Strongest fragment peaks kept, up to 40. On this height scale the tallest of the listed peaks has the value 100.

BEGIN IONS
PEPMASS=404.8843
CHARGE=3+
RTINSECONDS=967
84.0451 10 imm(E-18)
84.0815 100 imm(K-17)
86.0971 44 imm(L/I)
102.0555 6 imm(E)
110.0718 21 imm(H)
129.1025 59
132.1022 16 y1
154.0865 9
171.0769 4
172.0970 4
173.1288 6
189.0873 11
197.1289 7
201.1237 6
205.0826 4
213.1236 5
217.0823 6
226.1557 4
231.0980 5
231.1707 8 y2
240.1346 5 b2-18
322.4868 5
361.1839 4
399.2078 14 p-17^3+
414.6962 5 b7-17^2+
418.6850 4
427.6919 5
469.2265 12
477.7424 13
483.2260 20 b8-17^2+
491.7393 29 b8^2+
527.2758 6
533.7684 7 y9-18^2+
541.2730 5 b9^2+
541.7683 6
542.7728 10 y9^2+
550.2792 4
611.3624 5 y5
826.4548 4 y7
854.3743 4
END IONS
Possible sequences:
1) KEESQSRHVL: almost certain, 99%
PTMs: none
Molecular formula: C50H85N17O18
Error: +4.3 ppm
Intensity explained: 61%
Bonds covered: 5 of 9
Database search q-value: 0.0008
Organism: Homo sapiens
Neutral mass: 1211.631 Da
Residues the ladder does not order: S4-Q5, S6-H8

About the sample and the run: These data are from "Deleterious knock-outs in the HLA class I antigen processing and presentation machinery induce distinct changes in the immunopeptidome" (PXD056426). Sample from Homo sapiens. Sample conditions: strain: HAP1; material: cultured cells; extract: HLA class I immunopeptides (W6/32 immunoprecipitation). No protease was used to prepare these peptides. How were the spectra acquired? On Q Exactive HF, using HCD.